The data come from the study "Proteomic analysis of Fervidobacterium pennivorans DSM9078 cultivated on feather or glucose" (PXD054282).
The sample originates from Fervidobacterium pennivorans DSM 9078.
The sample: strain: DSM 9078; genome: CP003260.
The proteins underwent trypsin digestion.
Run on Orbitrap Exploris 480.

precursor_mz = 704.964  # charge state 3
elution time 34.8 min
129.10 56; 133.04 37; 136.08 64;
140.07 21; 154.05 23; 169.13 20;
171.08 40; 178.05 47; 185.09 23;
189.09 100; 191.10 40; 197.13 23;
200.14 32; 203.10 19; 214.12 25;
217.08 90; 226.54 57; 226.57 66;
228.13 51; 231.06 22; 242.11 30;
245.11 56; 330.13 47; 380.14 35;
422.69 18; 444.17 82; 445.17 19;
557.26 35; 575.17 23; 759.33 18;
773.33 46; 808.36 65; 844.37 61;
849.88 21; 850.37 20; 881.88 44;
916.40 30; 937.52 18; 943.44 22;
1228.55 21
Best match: SEYIEHIEGRC[Carbamidomethyl]PSGM[Oxidation]C[Carbamidomethyl]TA 90%
Calculated monoisotopic mass: 2111.8711 Da; Share of listed intensity explained: 33%; Cleavages seen: 6 of 17; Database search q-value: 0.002; Protein: NADH:ubiquinone oxidoreductase, NADH-binding (51 kD) subunit (Ferpe_0861, H9UBT2); Position in protein: 557-574; Neutral mass: 2111.870 Da; Peptide ends: one end was not made by the enzyme; Stretches of unproven order: S1-E2, I4-H6, I7-G14, T17-A18
Annotation: [(133.04, "imm. C(cam)"), (136.08, "imm. Y"), (189.09, "a2"), (191.10, "y2"), (217.08, "b2"), (242.11, "internal PSG"), (380.14, "b3"), (759.33, "b6"), (808.36, "b14++"), (881.88, "b15++")]